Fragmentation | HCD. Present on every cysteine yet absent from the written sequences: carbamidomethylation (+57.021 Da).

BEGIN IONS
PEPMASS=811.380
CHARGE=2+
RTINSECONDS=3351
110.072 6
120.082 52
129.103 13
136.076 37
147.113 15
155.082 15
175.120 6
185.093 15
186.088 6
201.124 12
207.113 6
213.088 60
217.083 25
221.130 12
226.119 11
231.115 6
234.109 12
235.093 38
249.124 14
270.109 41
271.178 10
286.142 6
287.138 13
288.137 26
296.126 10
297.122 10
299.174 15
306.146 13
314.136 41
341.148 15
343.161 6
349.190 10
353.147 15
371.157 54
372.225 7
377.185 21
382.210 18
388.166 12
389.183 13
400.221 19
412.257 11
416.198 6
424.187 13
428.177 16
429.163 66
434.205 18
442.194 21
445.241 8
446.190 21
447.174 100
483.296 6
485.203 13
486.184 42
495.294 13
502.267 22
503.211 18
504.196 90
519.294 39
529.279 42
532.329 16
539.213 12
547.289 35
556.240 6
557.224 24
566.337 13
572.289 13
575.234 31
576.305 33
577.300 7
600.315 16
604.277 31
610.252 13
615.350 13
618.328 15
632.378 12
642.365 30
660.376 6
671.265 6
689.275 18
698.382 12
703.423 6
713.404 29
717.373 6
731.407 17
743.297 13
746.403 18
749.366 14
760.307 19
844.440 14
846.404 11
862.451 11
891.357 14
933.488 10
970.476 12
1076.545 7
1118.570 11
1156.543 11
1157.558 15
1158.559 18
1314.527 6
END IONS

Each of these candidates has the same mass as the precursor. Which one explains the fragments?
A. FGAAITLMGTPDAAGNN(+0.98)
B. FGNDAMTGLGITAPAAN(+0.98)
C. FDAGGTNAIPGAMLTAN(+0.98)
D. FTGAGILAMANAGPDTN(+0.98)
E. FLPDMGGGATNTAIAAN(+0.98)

Candidate D, FTGAGILAMANAGPDTN(+0.98). How many b and y ions does each candidate match? 2 for A, 0 for B, 0 for C, 17 for D and 1 for E.

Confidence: 0.95
Ions assigned: {"235.093": "y2", "447.174": "y4", "504.196": "y5", "575.234": "y6", "689.275": "y7", "760.307": "y8", "891.357": "y9", "249.124": "b2", "306.146": "b3", "377.185": "b4", "434.205": "b5", "547.289": "b6", "660.376": "b7", "731.407": "b8", "862.451": "b9", "933.488": "b10", "1118.570": "b12", "217.083": "y2-H2O", "429.163": "y4-H2O", "486.184": "y5-H2O", "557.224": "y6-H2O", "671.265": "y7-H2O", "231.115": "b2-H2O", "288.137": "b3-H2O", "416.198": "b5-H2O", "529.279": "b6-H2O", "642.365": "b7-H2O", "713.404": "b8-H2O", "844.440": "b9-H2O", "1158.559": "b13-NH3", "221.130": "a2", "349.190": "a4", "519.294": "a6", "632.378": "a7", "155.082": "int. GP", "185.093": "int. PD-CO", "186.088": "int. AN", "213.088": "int. PD", "226.119": "int. AGP", "270.109": "int. GPD", "287.138": "int. TGAG", "296.126": "int. PDT-H2O", "299.174": "int. GAGI", "314.136": "int. PDT", "341.148": "int. AGPD", "371.157": "int. GPDT", "388.166": "int. AMAN", "120.082": "immonium F"}